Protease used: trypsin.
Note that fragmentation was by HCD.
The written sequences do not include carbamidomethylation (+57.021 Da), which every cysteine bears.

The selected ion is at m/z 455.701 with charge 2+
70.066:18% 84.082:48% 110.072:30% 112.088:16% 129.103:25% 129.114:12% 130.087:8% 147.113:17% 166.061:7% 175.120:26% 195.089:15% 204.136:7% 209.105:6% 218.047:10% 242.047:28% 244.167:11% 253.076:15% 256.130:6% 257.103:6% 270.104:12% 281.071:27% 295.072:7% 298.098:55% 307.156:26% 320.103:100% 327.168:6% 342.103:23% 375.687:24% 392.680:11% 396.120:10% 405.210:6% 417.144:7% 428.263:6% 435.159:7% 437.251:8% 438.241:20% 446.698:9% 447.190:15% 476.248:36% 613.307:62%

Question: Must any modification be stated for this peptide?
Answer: No, none to report.

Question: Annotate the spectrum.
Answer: 110.07 imm H, 112.09 imm R-NH3, 129.11 imm R, 175.12 y1, 270.10 a2, 298.10 b2, 307.16 y5++, 375.69 y6++, 405.21 y3, 417.14 b3-H2O, 435.16 b3, 446.70 parent-H2O++, 447.19 parent-NH3++, 476.25 y4, 613.31 y5

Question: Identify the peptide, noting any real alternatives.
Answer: CHHATER (99%)

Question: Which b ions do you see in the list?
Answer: b2 and b3.

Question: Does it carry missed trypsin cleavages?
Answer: No missed sites.

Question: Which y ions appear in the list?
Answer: y1, y3, y4, y5 and y6.

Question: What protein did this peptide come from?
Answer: Serine palmitoyltransferase 2 (SPTLC2, O15270), residues 99 to 105.